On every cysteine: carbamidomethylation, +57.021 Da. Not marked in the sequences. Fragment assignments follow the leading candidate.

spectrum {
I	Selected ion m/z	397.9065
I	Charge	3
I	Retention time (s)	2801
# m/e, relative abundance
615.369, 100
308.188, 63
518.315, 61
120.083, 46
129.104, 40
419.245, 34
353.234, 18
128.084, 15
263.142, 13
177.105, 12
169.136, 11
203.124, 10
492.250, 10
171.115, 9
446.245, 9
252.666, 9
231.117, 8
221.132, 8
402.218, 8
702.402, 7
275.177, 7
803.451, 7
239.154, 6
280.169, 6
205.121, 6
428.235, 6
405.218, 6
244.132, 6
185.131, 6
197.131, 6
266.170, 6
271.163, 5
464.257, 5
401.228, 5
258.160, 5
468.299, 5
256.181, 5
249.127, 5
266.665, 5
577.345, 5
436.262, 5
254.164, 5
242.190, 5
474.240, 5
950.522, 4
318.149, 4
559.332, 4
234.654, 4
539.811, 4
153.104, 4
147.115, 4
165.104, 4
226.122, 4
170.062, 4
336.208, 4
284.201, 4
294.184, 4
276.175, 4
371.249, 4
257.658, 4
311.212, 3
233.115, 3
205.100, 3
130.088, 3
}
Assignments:
* 263.142 = y2 +PF
* 419.245 = y3 +R
* 518.315 = y4 +V
* 615.369 = y5 +P
* 308.188 = y5++
* 702.402 = y6 +S
* 803.451 = y7 +T
* 950.522 = y8 +F
* 539.811 = y9++ +K
* 242.190 = b2 +IK
* 577.345 = b5 +FTS
* 402.218 = y3-NH3
* 371.249 = b3-H2O
* 559.332 = b5-H2O
* 280.169 = b5-H2O++
* 169.136 = internal PV-CO
* 197.131 = internal PV
* 221.132 = internal FT-CO
* 231.117 = internal FT-H2O
* 249.127 = internal FT
* 254.164 = internal RP
* 256.181 = internal VR
* 276.175 = internal KF
* 353.234 = internal PVR
* 464.257 = internal KFTS
* 120.083 = imm F
Best match: IKFTSPVRPF (99%)
Mods: none
Calculated monoisotopic mass: 1190.6812 Da
Intensity explained: 64%
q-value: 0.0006
Specificity: one end was not made by the enzyme
Order not fixed by the main ion series: P9-F10

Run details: Sample conditions: material: bacterial cells; medium: meat simulation medium; time: exponential growth phase. Digest: trypsin. Spectra from Q Exactive HF-X, fragmentation method HCD.